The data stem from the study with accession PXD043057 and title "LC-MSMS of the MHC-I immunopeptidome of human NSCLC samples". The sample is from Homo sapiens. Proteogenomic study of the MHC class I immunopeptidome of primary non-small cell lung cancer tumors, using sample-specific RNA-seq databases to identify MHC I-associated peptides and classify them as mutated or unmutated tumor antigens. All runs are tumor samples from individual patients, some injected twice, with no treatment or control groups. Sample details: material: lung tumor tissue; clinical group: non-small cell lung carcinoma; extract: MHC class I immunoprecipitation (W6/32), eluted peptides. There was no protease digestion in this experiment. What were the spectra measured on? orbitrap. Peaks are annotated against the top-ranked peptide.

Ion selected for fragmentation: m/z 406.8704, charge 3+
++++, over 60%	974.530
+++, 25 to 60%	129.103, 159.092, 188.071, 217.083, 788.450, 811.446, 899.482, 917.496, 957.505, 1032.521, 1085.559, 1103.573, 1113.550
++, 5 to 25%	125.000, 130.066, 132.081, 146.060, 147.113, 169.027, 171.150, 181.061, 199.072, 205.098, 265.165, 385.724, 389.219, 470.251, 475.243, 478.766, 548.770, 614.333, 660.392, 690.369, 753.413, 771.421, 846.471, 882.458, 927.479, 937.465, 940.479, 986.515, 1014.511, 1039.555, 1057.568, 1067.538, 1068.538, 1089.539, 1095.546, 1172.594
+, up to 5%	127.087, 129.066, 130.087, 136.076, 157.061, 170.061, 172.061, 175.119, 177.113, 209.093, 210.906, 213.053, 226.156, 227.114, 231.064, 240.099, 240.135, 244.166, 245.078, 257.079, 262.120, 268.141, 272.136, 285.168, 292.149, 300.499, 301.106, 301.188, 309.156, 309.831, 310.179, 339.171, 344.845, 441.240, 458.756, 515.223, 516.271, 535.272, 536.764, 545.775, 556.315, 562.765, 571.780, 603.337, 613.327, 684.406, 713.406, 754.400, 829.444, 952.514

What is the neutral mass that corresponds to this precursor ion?
A neutral mass of 1217.589 Da follows from (m/z − 1.00728) × 3.

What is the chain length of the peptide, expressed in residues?
The peptide has 10 residues.

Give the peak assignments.
m/z 205.10: y1+ +W
m/z 262.12: y2+ +G
m/z 475.24: y4+ +RG
m/z 603.34: y5+ +K
m/z 690.37: y6+ +S
m/z 846.47: y7+ +R
m/z 974.53: y8+ +Q
m/z 1103.57: y9+ +E
m/z 245.08: b2+ +DE
m/z 1014.51: b9+
m/z 829.44: y7-NH3+
m/z 478.77: y8-H2O++
m/z 1085.56: y9-H2O+
m/z 882.46: b7-H2O+
m/z 217.08: a2+
m/z 986.52: a9+
m/z 159.09: immonium W

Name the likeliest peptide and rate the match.
* DEQRSKRGGW (99%)

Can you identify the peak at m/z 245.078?
m/z 245.078 is assigned as b2+, that is, the first 2 residues (DE), charge 1+.

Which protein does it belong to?
High mobility group protein 20A (HMG20A, Q9NP66), residues 78 to 87.

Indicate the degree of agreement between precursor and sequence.
The calculated value is m/z 406.8707, and the resulting error is -0.6 ppm.

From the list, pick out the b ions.
b2 and b9.